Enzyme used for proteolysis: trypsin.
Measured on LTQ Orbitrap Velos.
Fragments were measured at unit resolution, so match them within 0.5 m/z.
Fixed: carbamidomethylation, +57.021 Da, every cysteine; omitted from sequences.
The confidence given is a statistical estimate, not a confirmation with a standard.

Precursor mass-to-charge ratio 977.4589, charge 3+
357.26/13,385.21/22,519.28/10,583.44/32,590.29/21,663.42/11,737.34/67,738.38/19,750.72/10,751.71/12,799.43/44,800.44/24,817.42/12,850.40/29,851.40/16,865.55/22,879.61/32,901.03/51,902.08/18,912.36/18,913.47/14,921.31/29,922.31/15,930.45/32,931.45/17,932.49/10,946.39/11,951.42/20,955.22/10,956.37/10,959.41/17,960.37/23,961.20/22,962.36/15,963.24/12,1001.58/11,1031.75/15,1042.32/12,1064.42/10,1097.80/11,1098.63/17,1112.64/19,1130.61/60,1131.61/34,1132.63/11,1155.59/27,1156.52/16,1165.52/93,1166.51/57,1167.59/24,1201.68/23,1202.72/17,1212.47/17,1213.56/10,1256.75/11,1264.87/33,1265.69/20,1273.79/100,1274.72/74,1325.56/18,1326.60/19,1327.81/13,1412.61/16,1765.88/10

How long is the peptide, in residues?
Length: 27 residues.

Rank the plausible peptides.
VTAIPSDFVTVASTESCPFAIM[Oxidation]ANEEK, 99%

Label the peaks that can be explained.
{"y(23)++": 1273.79, "y(10)": 1165.52, "y(6)": 737.34, "b(11)": 1130.61, "y(10) M+1": 1166.51, "y(16)++": 901.03, "b(11) M+1": 1131.61, "b(9)": 930.45, "y(10)++": 583.44, "y(8)": 921.31, "y(7)": 850.40, "b(12)": 1201.68, "y(15)++": 865.55, "b(4)": 385.21, "y(5)": 590.29, "b(11)-H2O": 1112.64, "y(6) M+1": 738.38, "y(11)": 1325.56, "b(9) M+1": 931.45, "b(12) M+1": 1202.72, "y(12)": 1412.61, "y(7) M+1": 851.40, "y(8) M+1": 922.31, "a(4)": 357.26, "y(11)++": 663.42, "b(21)++": 1097.80, "b(17)": 1765.88, "y(4)": 519.28}

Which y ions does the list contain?
y4, y5, y6, y7, y8, y10, y11, y12, y15, y16 and y23.